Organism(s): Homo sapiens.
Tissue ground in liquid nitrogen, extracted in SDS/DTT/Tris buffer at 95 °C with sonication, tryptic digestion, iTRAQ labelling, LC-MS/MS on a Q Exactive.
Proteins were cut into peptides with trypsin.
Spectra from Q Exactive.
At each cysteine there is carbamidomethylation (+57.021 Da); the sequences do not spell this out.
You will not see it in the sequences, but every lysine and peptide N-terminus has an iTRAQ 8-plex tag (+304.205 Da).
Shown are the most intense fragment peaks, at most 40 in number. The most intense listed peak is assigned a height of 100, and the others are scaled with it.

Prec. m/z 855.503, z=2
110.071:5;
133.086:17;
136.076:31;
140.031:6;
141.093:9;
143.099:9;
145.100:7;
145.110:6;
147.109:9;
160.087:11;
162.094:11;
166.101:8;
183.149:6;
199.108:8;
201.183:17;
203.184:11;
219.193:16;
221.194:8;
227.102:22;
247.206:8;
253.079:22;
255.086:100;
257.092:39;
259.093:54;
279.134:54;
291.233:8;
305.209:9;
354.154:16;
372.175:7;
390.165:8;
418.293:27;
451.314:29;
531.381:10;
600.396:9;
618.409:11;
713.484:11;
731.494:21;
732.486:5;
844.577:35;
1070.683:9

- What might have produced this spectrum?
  {"LLSLLPEYVVPY": 0.99}

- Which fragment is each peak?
  imm. Y	136.08
y2+	279.13
cleaved tag	305.21
internal PEY	390.17
b1+	418.29
b2+	531.38
b3-H2O+	600.40
b3+	618.41
b4-H2O+	713.48
b4+	731.49
b5+	844.58
b7+	1070.68

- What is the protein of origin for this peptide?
  Sister chromatid cohesion protein PDS5 homolog A (PDS5A, Q29RF7), residues 993 to 1004; number of other genes with the same peptide: 1.